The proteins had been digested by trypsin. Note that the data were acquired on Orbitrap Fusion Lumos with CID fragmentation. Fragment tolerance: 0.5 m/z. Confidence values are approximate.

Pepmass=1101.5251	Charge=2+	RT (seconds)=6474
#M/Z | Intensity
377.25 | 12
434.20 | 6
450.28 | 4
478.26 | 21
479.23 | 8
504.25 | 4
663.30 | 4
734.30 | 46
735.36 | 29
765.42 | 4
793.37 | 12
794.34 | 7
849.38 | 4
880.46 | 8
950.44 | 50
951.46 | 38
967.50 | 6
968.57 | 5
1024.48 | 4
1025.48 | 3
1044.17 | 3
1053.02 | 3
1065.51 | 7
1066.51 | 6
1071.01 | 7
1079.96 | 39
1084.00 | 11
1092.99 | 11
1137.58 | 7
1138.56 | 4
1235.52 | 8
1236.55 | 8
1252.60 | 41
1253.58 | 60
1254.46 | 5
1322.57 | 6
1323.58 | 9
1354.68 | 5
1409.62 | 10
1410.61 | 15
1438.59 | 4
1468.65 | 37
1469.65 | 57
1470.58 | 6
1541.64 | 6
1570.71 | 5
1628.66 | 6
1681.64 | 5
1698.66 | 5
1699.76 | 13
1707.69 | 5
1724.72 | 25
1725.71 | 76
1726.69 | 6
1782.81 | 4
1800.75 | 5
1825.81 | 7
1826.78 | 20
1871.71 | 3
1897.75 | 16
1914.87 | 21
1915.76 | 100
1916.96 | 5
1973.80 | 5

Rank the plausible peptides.
(+229.16)-FTPSMSSGLDTDTETDLR (prob. 0.99)

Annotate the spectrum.
377.25 b1, 450.28 a2, 478.26 b2, 479.23 b2 M+1, 504.25 y4, 734.30 y6, 765.42 a5, 793.37 b5, 794.34 b5 M+1, 849.38 y7, 880.46 b6, 950.44 y8, 951.46 y8 M+1, 967.50 b7, 1024.48 b8, 1065.51 y9, 1066.51 y9 M+1, 1137.58 b9, 1138.56 b9 M+1, 1235.52 y11, 1236.55 y11 M+1, 1252.60 b10, 1322.57 y12, 1409.62 y13, 1468.65 b12, 1541.64 a13, 1698.66 b14, 1707.69 y16-NH3, 1724.72 y16, 1782.81 b15-NH3, 1825.81 y17, 1897.75 b16-NH3, 1914.87 b16

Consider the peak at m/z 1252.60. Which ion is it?
The ion at m/z 1252.60 is b10, corresponding to the first 10 residues (FTPSMSSGLD), charge 1+.